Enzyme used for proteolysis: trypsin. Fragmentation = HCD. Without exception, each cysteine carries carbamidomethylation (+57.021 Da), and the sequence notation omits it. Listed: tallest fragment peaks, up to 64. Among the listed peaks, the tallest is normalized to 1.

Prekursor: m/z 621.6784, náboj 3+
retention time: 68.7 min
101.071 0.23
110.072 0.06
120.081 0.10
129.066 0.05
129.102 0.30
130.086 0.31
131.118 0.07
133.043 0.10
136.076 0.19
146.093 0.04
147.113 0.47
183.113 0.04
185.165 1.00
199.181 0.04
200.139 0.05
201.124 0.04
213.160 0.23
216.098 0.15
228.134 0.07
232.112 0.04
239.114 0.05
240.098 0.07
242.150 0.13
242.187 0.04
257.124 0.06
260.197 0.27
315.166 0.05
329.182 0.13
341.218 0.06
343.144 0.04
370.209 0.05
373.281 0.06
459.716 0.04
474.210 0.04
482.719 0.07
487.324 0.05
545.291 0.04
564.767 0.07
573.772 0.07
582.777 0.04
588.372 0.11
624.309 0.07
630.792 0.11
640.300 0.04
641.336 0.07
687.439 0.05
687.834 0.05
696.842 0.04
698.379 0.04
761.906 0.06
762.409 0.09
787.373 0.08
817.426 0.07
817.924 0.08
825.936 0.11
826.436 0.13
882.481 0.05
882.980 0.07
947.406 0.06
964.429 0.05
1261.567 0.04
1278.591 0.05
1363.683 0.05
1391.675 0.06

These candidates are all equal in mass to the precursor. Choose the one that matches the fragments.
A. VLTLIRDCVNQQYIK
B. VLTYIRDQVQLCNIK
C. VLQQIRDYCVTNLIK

Answer C: VLQQIRDYCVTNLIK.

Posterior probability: 0.99
Peak annotations: {"185.165": "a2", "147.113": "y1", "130.086": "y1-NH3", "129.102": "y1-H2O", "260.197": "y2", "101.071": "immonium Q", "213.160": "b2", "136.076": "immonium Y", "216.098": "internal TN", "826.436": "y13²⁺ M+1", "242.150": "internal LQ", "329.182": "internal TNL", "825.936": "y13²⁺", "588.372": "y5", "133.043": "immonium C(cam)", "762.409": "y12²⁺ M+1", "817.924": "y13-NH3²⁺ M+1", "817.426": "y13-NH3²⁺", "641.336": "y10²⁺", "228.134": "internal NL", "882.980": "y14²⁺ M+1", "341.218": "b3", "373.281": "y3", "761.906": "y12²⁺", "257.124": "internal QQ", "687.439": "y6", "200.139": "internal NL-CO", "315.166": "internal VTN", "370.209": "internal LQQ", "882.481": "y14²⁺", "487.324": "y4", "183.113": "internal VT-H2O", "242.187": "y2-H2O", "201.124": "internal VT"}